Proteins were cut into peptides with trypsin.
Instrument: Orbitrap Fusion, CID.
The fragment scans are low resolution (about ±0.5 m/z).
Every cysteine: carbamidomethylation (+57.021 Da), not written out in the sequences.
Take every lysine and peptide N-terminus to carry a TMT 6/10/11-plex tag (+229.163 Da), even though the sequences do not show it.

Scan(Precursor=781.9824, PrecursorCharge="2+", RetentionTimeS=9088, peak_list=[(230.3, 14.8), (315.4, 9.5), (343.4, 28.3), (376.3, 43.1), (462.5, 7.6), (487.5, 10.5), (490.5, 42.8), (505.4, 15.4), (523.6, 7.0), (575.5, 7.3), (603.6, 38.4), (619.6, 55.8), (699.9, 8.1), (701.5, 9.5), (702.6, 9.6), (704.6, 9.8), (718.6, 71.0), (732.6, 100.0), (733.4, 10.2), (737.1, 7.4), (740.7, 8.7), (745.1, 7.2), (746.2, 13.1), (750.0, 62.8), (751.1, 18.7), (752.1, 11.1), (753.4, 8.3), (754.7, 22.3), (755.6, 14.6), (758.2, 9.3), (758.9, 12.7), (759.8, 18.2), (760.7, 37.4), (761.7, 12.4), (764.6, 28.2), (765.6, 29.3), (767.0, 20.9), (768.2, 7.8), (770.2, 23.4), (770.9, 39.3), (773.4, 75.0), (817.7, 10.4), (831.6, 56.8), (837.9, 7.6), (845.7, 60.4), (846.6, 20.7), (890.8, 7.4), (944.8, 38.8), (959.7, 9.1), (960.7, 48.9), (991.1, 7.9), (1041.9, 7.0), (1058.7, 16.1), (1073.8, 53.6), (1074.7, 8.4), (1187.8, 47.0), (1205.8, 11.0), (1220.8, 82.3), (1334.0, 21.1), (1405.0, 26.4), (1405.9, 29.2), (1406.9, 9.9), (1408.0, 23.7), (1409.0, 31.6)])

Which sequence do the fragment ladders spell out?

Precursor (2+) at m/z 781.9824: neutral mass 1561.950 Da.

From the C-terminus, the y series, with water plus one proton (19.018) as its origin:
y1 376.3: +357.3 = K(+229.16)
y2 505.4: +129.1 = E
y3 619.6: +114.2 = N
y4 718.6: +99.0 = V
y5 831.6: +113.0 = L/I
y6 960.7: +129.1 = E
y7 1073.8: +113.1 = L/I
y8 1220.8: +147.0 = F
The last y ion falls 342.2 short of MH+, which corresponds to L/I with the terminal +229.16

Start at 1.007 (a proton) and follow the b series from the N-terminus:
b1 343.4: +342.4 = L/I with the terminal +229.16
b2 490.5: +147.1 = F
b3 603.6: +113.1 = L/I
b4 732.6: +129.0 = E
b5 845.7: +113.1 = L/I
b6 944.8: +99.1 = V
b7 1058.7: +113.9 = N
b8 1187.8: +129.1 = E
Gap from the last b ion to MH+ - H2O: 357.1 = K(+229.16)

Answer: the peptide is LFLEIVNEK, with calculated mass 1561.949 Da. Caveat: nothing in these steps tells L from I.

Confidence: near certain, 99%
Peak assignments: [(376.3, "y1 +K"), (505.4, "y2 +E"), (619.6, "y3 +N"), (718.6, "y4 +V"), (831.6, "y5 +I"), (960.7, "y6 +E"), (1073.8, "y7 +L"), (1220.8, "y8 +F"), (343.4, "b1 +L"), (490.5, "b2 +F"), (603.6, "b3 +L"), (732.6, "b4 +E"), (845.7, "b5 +I"), (944.8, "b6 +V"), (1058.7, "b7 +N"), (1187.8, "b8 +E"), (487.5, "y2-H2O"), (701.5, "y4-NH3"), (1041.9, "b7-NH3"), (315.4, "a1"), (462.5, "a2"), (575.5, "a3"), (817.7, "a5"), (773.4, "parent-H2O^2+"), (733.4, "b4 iso1"), (846.6, "b5 iso1"), (1074.7, "y7 iso1")]